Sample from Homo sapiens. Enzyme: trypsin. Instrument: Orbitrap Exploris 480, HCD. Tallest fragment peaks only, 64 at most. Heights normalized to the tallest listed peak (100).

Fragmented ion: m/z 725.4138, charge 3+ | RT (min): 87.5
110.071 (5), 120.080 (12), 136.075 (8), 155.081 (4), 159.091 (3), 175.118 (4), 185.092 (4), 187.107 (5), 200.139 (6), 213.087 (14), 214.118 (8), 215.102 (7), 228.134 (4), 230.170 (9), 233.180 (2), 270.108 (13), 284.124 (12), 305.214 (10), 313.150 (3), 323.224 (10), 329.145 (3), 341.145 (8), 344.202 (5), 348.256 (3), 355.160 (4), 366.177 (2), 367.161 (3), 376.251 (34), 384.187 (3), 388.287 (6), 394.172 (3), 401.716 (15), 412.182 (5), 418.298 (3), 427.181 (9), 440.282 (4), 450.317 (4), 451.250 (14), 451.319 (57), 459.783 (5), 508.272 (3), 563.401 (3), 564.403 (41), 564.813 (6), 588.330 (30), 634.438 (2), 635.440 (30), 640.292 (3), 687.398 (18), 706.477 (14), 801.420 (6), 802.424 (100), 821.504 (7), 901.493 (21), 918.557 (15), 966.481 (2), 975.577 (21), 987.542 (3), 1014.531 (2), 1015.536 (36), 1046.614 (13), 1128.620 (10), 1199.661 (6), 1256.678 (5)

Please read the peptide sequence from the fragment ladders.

Precursor: m/z 725.4138; charge: 3+; neutral mass: 2173.220 Da.

In the y series, reading runs from the C-terminus and begins at water plus a proton (19.018):
y1 451.319: +432.301 = K(+304.21)
y2 564.403: +113.084 = L/I
y3 635.440: +71.037 = A
y4 706.477: +71.037 = A
y5 821.504: +115.027 = D
y6 918.557: +97.053 = P
y7 975.577: +57.020 = G
y8 1046.614: +71.037 = A
From the final y ion to the full peptide (MH+): 1127.61 = a gap of unknown composition

b ions, from the N-terminus, starting at a proton (1.007):
b1 376.251: +375.244 = A with the terminal +304.21
b3 588.330: +212.079 = a gap that fits D + P (order open)
b4 687.398: +99.068 = V
b5 802.424: +115.026 = D
b6 901.493: +99.069 = V
b7 1015.536: +114.043 = N
b8 1128.620: +113.084 = L/I
b9 1199.661: +71.041 = A
b10 1256.678: +57.017 = G

Reading, N- to C-terminus: [TMTpro]-A<gap 212.079>VDVNLAGPDAALK[TMTpro] (unresolved stretches are given as masses). Each L may be isoleucine.

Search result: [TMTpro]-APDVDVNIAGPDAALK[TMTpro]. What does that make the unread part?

- PD: calculated 212.080, observed 212.079
The whole peptide comes to 2173.224 Da, against 2173.220 measured.

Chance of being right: 99%
What each peak is: 155.08 (int. GP) | 185.09 (int. PD-CO) | 187.11 (int. DV-CO) | 200.14 (int. NI-CO) | 213.09 (int. PD) | 214.12 (int. VN) | 215.10 (int. DV) | 228.13 (int. NI) | 270.11 (int. GPD) | 284.12 (int. PDA) | 305.21 (tag ion) | 329.15 (int. DVN) | 341.15 (int. AGPD) | 348.26 (a1) | 355.16 (int. PDAA) | 376.25 (b1) | 427.18 (int. PDVD) | 451.32 (y1) | 459.78 (y6^2) | 564.40 (y2) | 588.33 (b3) | 635.44 (y3) | 640.29 (int. PDVDVN) | 687.40 (b4) | 706.48 (y4) | 802.42 (b5) | 821.50 (y5) | 901.49 (b6) | 918.56 (y6) | 975.58 (y7) | 987.54 (a7) | 1015.54 (b7) | 1046.61 (y8) | 1128.62 (b8) | 1199.66 (b9) | 1256.68 (b10)